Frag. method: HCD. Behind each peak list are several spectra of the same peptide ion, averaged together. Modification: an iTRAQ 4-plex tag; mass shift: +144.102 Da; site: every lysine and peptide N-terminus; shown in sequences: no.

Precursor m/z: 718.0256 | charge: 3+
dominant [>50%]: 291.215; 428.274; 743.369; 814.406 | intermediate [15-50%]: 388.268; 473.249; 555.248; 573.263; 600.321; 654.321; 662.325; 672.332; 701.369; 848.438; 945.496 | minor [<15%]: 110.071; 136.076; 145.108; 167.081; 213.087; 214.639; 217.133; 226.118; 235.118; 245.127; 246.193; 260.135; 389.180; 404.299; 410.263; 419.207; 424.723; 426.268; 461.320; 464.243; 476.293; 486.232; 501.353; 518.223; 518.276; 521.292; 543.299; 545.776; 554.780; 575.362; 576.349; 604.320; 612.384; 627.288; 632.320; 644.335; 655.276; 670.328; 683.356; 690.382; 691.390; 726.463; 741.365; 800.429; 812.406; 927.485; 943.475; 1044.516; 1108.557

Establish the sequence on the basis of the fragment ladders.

The neutral mass of the precursor (m/z 718.0256, 3+) is 2151.055 Da.

Take water plus a proton (19.018) as the start and read the y series from the C-terminus:
y1 291.215: +272.197 = K(+144.10)
y2 428.274: +137.059 = H
y3 543.299: +115.025 = D
y4 600.321: +57.022 = G
y5 701.369: +101.048 = T
y6 848.438: +147.069 = F
y7 945.496: +97.058 = P
y8 1108.557: +163.061 = Y
Step from the final y ion to the whole peptide (MH+): 1043.51 = a gap of unknown composition

Series: b; read from: N-terminus; start: a proton (1.007):
b1 260.135: +259.128 = D with the terminal +144.10
b2 389.180: +129.045 = E
b3 486.232: +97.052 = P
b4 573.263: +87.031 = S
b5 672.332: +99.069 = V
b6 743.369: +71.037 = A
b7 814.406: +71.037 = A
b9 1044.516: +230.110 = a mass that would fit E + T, or M + V

So far the sequence reads DEPSVAA<gap 230.110>YPFTGDHK, with masses in place of the unread parts.

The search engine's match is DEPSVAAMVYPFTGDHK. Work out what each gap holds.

MV accounts for the 230.110 gap (calc. 230.109).
Its calculated mass is 2151.055 Da, and the precursor gives 2151.055.

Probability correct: 99%
Ion assignments: 110.071 immonium H; 136.076 immonium Y; 145.108 cleaved tag; 214.639 y2++; 217.133 int PF-CO; 245.127 int PF; 260.135 b1; 291.215 y1; 389.180 b2; 410.263 y2-H2O; 424.723 y6++; 428.274 y2; 464.243 y7-H2O++; 473.249 y7++; 486.232 b3; 518.223 int PFTGD; 543.299 y3; 545.776 y8-H2O++; 554.780 y8++; 555.248 b4-H2O; 573.263 b4; 600.321 y4; 604.320 y9++; 644.335 a5; 654.321 b5-H2O; 655.276 int PFTGDH; 672.332 b5; 683.356 y5-H2O; 701.369 y5; 743.369 b6; 814.406 b7; 848.438 y6; 927.485 y7-H2O; 945.496 y7; 1044.516 b9; 1108.557 y8